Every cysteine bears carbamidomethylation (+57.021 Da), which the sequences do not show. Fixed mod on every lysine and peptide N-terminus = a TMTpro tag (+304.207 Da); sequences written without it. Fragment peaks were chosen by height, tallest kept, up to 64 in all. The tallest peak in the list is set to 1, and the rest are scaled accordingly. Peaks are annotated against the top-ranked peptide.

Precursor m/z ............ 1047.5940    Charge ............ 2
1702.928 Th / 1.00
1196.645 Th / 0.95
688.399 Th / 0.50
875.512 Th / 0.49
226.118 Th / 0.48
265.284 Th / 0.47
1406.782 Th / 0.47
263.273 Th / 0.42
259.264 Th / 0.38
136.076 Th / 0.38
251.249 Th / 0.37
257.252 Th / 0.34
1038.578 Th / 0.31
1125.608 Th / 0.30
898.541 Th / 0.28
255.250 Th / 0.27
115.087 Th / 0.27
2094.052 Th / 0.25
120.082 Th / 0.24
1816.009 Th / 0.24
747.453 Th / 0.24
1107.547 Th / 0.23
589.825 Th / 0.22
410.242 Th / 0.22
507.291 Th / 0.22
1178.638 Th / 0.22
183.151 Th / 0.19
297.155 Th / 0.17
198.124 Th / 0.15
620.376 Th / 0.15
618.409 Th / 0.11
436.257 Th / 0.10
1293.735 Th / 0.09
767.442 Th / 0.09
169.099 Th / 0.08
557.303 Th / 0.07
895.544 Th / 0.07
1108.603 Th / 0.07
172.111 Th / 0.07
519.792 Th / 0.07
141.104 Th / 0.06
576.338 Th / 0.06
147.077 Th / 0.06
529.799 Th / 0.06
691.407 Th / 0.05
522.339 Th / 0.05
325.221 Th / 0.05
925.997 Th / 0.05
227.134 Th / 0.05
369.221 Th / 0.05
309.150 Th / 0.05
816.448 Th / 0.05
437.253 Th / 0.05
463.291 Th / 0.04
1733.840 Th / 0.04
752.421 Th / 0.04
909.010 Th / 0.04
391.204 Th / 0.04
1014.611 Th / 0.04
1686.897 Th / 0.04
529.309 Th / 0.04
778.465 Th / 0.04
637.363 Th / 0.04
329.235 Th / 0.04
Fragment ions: 463.29 y4; 688.40 y6 +PQ; 898.54 y8 +PL; 618.41 b3 +SLI; 747.45 b4 +E; 875.51 b5 +Q; 1038.58 b6 +Y; 1125.61 b7 +S; 1196.65 b8 +A; 1406.78 b10 +PL; 1702.93 b13 +PQA; 1816.01 b14 +I; 1178.64 b8-H2O; 198.12 internal PQ-CO; 226.12 internal PQ; 297.16 internal PQA; 410.24 internal LPQA; 436.26 internal PLPQ; 507.29 internal PLPQA; 557.30 internal PQAIF; 620.38 internal PLPQAI; 120.08 Imm-F; 136.08 Imm-Y
Rank 1: SLIEQYSAPLPQAIFL [0.95]
Modified residues: only the fixed ones
Chemical formula: C93[13C]7H157N19[15N]2O27
Calculated monoisotopic mass: 2093.1733 Da
Precursor error: +0.1 ppm
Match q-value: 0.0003
Neutral mass: 2093.173 Da
Cleavage: one end was not made by the enzyme

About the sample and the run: The sample analysed here came from Cricetulus griseus. The sample: run type: fraction series; strain: CHO-K1 GS; material: cells; extract: tryptic peptides, high pH reversed-phase fraction; fraction: fraction 3. Enzyme: trypsin. The mass spectrometer was timsTOF Pro.